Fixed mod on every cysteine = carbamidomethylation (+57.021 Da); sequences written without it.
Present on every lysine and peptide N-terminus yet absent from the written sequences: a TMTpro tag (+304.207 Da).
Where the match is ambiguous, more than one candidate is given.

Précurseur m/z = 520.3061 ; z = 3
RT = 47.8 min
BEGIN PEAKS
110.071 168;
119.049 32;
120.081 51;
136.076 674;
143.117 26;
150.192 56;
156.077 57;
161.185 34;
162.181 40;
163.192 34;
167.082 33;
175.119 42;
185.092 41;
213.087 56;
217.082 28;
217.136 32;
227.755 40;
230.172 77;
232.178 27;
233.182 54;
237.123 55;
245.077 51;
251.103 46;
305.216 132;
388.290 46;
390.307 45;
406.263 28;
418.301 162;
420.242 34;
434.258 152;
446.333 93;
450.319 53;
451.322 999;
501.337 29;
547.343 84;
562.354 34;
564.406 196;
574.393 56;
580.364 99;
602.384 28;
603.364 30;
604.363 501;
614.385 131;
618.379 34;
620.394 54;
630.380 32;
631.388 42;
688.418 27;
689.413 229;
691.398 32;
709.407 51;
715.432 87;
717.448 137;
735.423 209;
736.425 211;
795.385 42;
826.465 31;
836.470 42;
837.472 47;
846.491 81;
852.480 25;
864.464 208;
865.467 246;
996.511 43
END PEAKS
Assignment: ITTDEMIK [99%]
Elemental formula: C56[13C]14H121N11[15N]4O21S
Monoisotopic mass: 1557.8933 Da
Mass error: +2.0 ppm
Matched intensity: 32%
Cleavages seen: 6 of 7
Source protein: Sister chromatid cohesion protein PDS5 homolog A (PDS5A, Q29RF7)
Species: Homo sapiens
Precursor neutral mass: 1557.896 Da
Annotated peaks: 305.216 [tag ion]; 390.307 [a1]; 418.301 [b1]; 451.322 [y1]; 501.337 [b2-H2O]; 564.406 [y2]; 602.384 [b3-H2O]; 620.394 [b3]; 735.423 [b4]; 836.470 [a5]; 864.464 [b5]
Probable second peptide in the scan: ELGLETYK (3+), giving 547.343 [b2]; 604.363 [b3]; 614.385 [y2]; 715.432 [y3]; 717.448 [b4]; 846.491 [b5]

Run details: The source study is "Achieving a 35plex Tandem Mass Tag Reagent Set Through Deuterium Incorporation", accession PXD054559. Species sampled: Homo sapiens. Recorded for this sample: material: cells. Proteins were cut into peptides with trypsin. The method of fragmentation was HCD.